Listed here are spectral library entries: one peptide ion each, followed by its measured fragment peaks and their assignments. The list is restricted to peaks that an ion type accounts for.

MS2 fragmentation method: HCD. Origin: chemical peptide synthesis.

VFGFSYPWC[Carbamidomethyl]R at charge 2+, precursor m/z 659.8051
120.081 23 immonium F
175.119 5 y1
177.102 3 int FG-CO
205.097 4 int FG
219.149 62 a2
247.144 32 b2
292.129 3 int GFS
304.165 25 b3
335.150 2 y2
352.166 3 int FGF
423.239 14 a4
439.199 2 int FGFS
451.232 3 b4
508.227 3 y7²⁺
520.256 2 b5-H2O
521.230 2 y3
527.731 2 y8-H2O²⁺
538.268 2 b5
601.756 1 y9-NH3²⁺
610.267 8 y9²⁺
618.281 69 y4
650.802 3 prec-H2O²⁺
673.336 3 a6
683.315 3 b6-H2O
701.327 2 b6
781.344 26 y5
868.377 60 y6
1015.446 14 y7
1054.453 2 y8-H2O
1072.466 100 y8
1219.541 9 y9
Conf.: confident, 99%

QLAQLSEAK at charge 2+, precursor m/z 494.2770
147.113 2 y1
200.103 3 int AQ
214.155 5 a2
218.150 5 y2
224.139 1 b2-H2O
225.123 2 b2-NH3
242.150 5 b2
296.160 3 b3-NH3
313.187 4 b3
329.182 1 y3-H2O
338.187 2 y6²⁺
347.192 2 y3
365.193 5 y7-NH3²⁺
373.706 5 y7²⁺
424.219 8 b4-NH3
434.224 12 y4
485.272 100 prec-H2O²⁺
537.303 3 b5-NH3
547.309 14 y5
658.341 2 y6-NH3
675.367 5 y6
746.404 13 y7
752.392 1 b7-H2O
859.488 1 y8
Conf.: confident, 99%